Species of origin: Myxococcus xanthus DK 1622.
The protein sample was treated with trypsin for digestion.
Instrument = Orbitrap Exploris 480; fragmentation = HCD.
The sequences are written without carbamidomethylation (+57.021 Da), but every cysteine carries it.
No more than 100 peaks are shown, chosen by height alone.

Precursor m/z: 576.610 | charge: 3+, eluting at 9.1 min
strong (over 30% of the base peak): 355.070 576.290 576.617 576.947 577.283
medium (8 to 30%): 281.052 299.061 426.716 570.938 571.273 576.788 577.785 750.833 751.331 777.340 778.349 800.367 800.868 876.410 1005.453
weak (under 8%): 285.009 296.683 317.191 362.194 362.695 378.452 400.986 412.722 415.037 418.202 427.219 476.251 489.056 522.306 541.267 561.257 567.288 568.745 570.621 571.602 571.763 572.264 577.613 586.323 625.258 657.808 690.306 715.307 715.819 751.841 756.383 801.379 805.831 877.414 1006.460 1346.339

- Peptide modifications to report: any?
  No modifications to list.

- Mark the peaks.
  317.191 y3 +AAR; 561.257 y5 +ED; 690.306 y6 +E; 777.340 y7 +S; 876.410 y8 +V; 1005.453 y9 +E; 571.763 y10++ +H; 657.808 y12++ +AT; 715.307 y13++ +D; 750.833 y14++ +A; 800.367 y15++ +V; 586.323 b6; 362.194 b7++ +H; 426.716 b8++ +E; 476.251 b9++ +V; 418.202 b8-NH3++; 570.938 p-NH3+++; 576.617 p+++; 362.695 b7++ 13C; 427.219 b8++ 13C; 571.273 p-NH3+++ 13C; 571.602 p-NH3+++ 13C2; 572.264 y10++ 13C; 576.947 p+++ 13C; 751.331 y14++ 13C; 778.349 y7 13C; 800.868 y15++ 13C; 877.414 y8 13C; 1006.460 y9 13C

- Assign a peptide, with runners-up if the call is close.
  KVADATHEVSEEDAAR
Assignment confidence: high

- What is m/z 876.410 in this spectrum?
  For m/z 876.410, the assignment is y8: the last 8 residues (VSEEDAAR), charge 1+.